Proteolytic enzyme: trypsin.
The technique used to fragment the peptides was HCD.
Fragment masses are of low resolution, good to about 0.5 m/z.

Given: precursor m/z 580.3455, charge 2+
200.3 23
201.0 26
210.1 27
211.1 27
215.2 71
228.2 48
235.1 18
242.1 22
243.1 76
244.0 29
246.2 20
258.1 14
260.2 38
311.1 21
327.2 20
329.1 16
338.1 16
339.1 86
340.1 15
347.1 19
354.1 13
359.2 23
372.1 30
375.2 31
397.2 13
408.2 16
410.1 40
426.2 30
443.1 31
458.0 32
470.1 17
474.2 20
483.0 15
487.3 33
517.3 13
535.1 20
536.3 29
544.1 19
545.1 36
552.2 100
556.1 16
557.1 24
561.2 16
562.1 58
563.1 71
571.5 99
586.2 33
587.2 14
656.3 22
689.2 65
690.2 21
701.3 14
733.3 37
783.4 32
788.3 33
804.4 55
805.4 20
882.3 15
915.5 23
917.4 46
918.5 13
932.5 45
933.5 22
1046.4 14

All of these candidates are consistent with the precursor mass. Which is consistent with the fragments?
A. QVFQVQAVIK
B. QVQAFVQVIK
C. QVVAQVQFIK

Answer: B

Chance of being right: 0.99
Interpreted peaks: b2-H2O at 210.1, b2 at 228.2, y2-H2O at 242.1, y2 at 260.2, b3-H2O at 338.1, b3-NH3 at 339.1, y3 at 359.2, b4-NH3 at 410.1, y4 at 487.3, b5-H2O at 556.1, b5-NH3 at 557.1, precursor-H2O^2 at 571.5, y5 at 586.2, y5+i at 587.2, b6-NH3 at 656.3, y6 at 733.3, b7-H2O at 783.4, y7 at 804.4, y7+i at 805.4, b8-H2O at 882.3, y8-NH3 at 915.5, y8 at 932.5, y8+i at 933.5